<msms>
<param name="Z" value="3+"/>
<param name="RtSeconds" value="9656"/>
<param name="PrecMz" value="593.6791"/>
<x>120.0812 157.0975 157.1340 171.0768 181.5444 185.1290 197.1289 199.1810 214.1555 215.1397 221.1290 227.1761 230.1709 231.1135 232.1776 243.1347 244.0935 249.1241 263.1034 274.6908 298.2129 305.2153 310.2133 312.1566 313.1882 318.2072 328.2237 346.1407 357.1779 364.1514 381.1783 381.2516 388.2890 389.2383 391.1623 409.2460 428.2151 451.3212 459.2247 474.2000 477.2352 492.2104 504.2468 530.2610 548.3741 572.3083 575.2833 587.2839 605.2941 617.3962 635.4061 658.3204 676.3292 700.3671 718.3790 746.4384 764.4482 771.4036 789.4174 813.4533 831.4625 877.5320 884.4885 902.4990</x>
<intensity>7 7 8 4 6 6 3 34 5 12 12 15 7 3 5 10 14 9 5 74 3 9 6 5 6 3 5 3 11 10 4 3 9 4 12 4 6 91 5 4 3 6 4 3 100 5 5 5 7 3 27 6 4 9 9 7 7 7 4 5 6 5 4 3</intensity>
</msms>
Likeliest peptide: ILTFDQLALESPK(+304.21), probability 99%
Mods: a TMTpro tag on K13; Calculated mass: 1778.0150 Da; Matched intensity: 84%; Protein match: Large ribosomal subunit protein eL18 (Rpl18, P35980); Protein's organism: Mus musculus
Peak identities: 120.08 -> Imm-F, 157.13 -> int. LA-CO, 185.13 -> int. LA, 197.13 -> int. LT-H2O, 199.18 -> a2+, 215.14 -> int. LT, 221.13 -> int. TF-CO, 227.18 -> b2+, 231.11 -> int. TF-H2O, 243.13 -> int. LE, 244.09 -> int. DQ, 249.12 -> int. TF, 263.10 -> int. FD, 274.69 -> y2++, 298.21 -> int. LAL, 305.22 -> cleaved tag, 310.21 -> b3-H2O+, 313.19 -> int. QLA, 318.21 -> y3++, 328.22 -> b3+, 346.14 -> int. TFD-H2O, 357.18 -> int. DQL, 364.15 -> int. TFD, 391.16 -> int. FDQ, 428.22 -> int. DQLA, 451.32 -> y1+, 477.24 -> int. LTFD, 492.21 -> int. TFDQ, 504.25 -> int. FDQL, 548.37 -> y2+, 572.31 -> b5-H2O+, 617.40 -> y3-H2O+, 635.41 -> y3+, 700.37 -> b6-H2O+, 718.38 -> b6+, 746.44 -> y4-H2O+, 764.45 -> y4+, 813.45 -> b7-H2O+, 831.46 -> b7+, 877.53 -> y5+, 884.49 -> b8-H2O+, 902.50 -> b8+

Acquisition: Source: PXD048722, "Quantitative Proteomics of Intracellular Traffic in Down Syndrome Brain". organism=Mus musculus. Conditions of this sample: strain: Ts65Dn x B6C3F1 offspring; material: cerebral cortex synaptic fraction; extract: Triton-insoluble synaptic fraction. Digestion of the proteins employed trypsin. Acquisition was done on Orbitrap Fusion.